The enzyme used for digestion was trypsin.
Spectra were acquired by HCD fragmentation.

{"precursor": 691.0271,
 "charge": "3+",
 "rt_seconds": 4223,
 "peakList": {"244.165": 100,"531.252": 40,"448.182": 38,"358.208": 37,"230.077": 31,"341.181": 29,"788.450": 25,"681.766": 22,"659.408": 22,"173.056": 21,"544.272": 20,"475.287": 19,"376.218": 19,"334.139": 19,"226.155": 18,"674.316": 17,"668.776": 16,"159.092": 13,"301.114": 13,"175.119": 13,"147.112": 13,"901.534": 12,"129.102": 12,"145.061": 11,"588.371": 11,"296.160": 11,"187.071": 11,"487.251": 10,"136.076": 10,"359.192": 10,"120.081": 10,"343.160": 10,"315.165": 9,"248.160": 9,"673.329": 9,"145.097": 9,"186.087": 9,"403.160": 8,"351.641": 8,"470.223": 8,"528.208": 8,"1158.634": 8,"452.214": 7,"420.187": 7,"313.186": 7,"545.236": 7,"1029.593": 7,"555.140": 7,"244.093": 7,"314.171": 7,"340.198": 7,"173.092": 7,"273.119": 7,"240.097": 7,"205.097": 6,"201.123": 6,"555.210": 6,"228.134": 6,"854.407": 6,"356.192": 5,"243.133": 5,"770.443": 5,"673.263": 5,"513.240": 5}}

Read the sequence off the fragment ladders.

Precursor m/z = 691.0271, charge = 3+, neutral mass = 2070.059 Da.

y ladder from the C-terminus, baseline water + proton = 19.018:
y1 147.112: +128.094 = K
y2 248.160: +101.048 = T
y3 376.218: +128.058 = Q
y4 475.287: +99.069 = V
y5 588.371: +113.084 = L/I
y6 659.408: +71.037 = A
y7 788.450: +129.042 = E
y8 901.534: +113.084 = L/I
y9 1029.593: +128.059 = Q
y10 1158.634: +129.041 = E
Spacing between the final y ion and MH+: 912.43 = residues not identified by this step

b ions, from the N-terminus, starting at a proton (1.007):
b ion 173.056: +172.049 = a gap that could be D + G
b ion 230.077: +57.021 = G
b ion 343.160: +113.083 = L/I

Between the cleavages of b 343.160 and y 1158.634, by the precursor mass: 570.28 = residues not identified by this step

From these steps alone: <172.049>GL<570.28>EQLEALVQTK. L = Leu or Ile.

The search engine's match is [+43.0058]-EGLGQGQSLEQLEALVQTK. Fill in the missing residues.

172.049: [+43.0058]-E, 172.048 by calculation
570.28: GQGQSL, 570.276 by calculation
Its calculated mass is 2070.059 Da, and the precursor gives 2070.059.

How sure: 99%
Assignments:
| m/z | ion |
|---|---|
| 129.102 | y1-H2O |
| 145.061 | a1 |
| 147.112 | y1 |
| 173.056 | b1 |
| 228.134 | internal-GLG |
| 230.077 | b2 |
| 248.160 | y2 |
| 273.119 | internal-GQS |
| 296.160 | internal-LEA-H2O |
| 314.171 | internal-LEA |
| 315.165 | a3 |
| 343.160 | b3 |
| 356.192 | internal-GLGQ |
| 358.208 | y3-H2O |
| 359.192 | y3-NH3 |
| 376.218 | y3 |
| 475.287 | y4 |
| 588.371 | y5 |
| 659.408 | y6 |
| 770.443 | y7-H2O |
| 788.450 | y7 |
| 901.534 | y8 |
| 1029.593 | y9 |
| 1158.634 | y10 |